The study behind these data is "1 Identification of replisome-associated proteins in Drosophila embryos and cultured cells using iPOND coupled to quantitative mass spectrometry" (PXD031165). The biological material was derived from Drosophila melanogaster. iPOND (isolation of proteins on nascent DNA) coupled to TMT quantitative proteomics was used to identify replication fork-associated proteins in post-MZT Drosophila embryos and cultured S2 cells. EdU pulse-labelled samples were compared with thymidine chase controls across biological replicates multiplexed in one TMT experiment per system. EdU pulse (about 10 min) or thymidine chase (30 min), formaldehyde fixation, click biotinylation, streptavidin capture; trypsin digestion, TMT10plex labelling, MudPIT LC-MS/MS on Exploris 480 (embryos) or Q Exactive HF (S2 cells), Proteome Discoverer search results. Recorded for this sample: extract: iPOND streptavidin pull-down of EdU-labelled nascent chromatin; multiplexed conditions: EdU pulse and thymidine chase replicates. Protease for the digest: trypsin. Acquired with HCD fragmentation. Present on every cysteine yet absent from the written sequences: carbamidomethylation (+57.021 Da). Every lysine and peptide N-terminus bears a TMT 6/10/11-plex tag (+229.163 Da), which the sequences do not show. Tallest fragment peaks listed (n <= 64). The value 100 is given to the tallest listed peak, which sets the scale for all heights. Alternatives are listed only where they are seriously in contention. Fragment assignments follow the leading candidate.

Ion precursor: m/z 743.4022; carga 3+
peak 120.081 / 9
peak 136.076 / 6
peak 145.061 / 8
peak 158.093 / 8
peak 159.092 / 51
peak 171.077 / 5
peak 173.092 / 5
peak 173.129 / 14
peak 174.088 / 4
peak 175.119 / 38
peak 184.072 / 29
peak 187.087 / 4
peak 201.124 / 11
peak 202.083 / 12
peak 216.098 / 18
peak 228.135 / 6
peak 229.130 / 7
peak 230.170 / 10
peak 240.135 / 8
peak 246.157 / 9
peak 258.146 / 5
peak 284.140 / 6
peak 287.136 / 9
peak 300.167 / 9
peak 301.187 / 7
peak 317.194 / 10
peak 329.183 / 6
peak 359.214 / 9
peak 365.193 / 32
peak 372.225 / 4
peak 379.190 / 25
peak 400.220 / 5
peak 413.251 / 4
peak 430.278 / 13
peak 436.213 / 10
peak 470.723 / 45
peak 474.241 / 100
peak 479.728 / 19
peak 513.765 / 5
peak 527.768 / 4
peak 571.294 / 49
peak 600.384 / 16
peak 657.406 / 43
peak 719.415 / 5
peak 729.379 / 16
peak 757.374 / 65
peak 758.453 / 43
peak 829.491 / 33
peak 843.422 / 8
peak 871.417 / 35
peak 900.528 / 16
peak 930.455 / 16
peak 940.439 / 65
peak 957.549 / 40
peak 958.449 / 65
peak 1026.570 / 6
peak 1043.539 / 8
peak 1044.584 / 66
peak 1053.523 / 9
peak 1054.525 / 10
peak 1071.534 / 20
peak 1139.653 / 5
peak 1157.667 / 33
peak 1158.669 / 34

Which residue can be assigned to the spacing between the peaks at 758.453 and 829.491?
A gap of 71.038 fits alanine (A), residue mass 71.037.

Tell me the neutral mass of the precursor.
The neutral mass is 2227.185 Da, from (m/z − 1.00728) × 3.

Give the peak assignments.
175.119 [y1 +R], 246.157 [y2 +A], 317.194 [y3 +A], 430.278 [y4 +L], 600.384 [y6 +GI], 657.406 [y7 +G], 758.453 [y8 +T], 829.491 [y9 +A], 900.528 [y10 +A], 957.549 [y11 +G], 1044.584 [y12 +S], 1157.667 [y13 +I], 359.214 [b1 +E], 474.241 [b2 +D], 571.294 [b3 +P], 757.374 [b4 +W], 871.417 [b5 +N], 958.449 [b6 +S], 1071.534 [b7 +I], 158.093 [y1-NH3], 229.130 [y2-NH3], 300.167 [y3-NH3], 413.251 [y4-NH3], 1026.570 [y12-H2O], 1139.653 [y13-H2O], 940.439 [b6-H2O], 1053.523 [b7-H2O], 729.379 [a4], 843.422 [a5], 930.455 [a6], 1043.539 [a7], 145.061 [int SG], 173.092 [int AT], 173.129 [int SI-CO], 174.088 [int NS-CO], 184.072 [int NS-H2O], 201.124 [int SI], 202.083 [int NS], 216.098 [int SGA], 228.135 [int GGI], 240.135 [int ISG-H2O], 258.146 [int ISG], 284.140 [int PW], 287.136 [int SGAA], 329.183 [int ISGA], 159.092 [imm W], 230.170 [cleaved tag], 1054.525 [b7-H2O iso1], 1158.669 [y13 iso1]

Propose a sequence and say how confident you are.
EDPWNSIISGAATGGILAAR
Assignment confidence: almost certain

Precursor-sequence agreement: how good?
We calculate m/z 743.4006, so the error is +2.1 ppm.